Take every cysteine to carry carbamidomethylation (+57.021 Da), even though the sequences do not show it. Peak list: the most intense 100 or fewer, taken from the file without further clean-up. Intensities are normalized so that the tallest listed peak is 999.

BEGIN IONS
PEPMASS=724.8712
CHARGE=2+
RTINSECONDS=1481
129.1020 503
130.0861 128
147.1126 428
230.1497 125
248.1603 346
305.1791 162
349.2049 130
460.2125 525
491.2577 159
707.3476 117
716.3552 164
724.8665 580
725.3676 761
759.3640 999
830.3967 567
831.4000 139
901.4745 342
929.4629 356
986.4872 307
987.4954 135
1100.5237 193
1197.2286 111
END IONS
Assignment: RSTDALDAVGNTTK - 0.99
Chemical formula: C58H101N19O24; Monoisotopic mass: 1447.7267 Da; Precursor neutral mass: 1447.728 Da; Residues the ladder does not order: R1-D4, A5-D7
Matched peaks: [(147.1126, "y1"), (248.1603, "y2"), (349.2049, "y3"), (460.2125, "b4"), (759.3640, "b7"), (830.3967, "b8"), (929.4629, "b9"), (986.4872, "b10"), (1100.5237, "b11"), (129.1020, "y1-18"), (130.0861, "y1-17"), (230.1497, "y2-18"), (901.4745, "y9-17"), (716.3552, "p-17^2"), (724.8665, "p^2"), (725.3676, "p^2 13C"), (831.4000, "b8 13C"), (987.4954, "b10 13C")]

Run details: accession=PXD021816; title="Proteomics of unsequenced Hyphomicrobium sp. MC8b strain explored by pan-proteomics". The biological material was derived from Hyphomicrobium sp. MC8b. Experimental condition: strain: MC8b; material: cells; medium: mineral minimal medium; time: exponential phase; genome: PRJEB40967. Proteolytic enzyme: trypsin. The spectra were recorded on Q Exactive HF.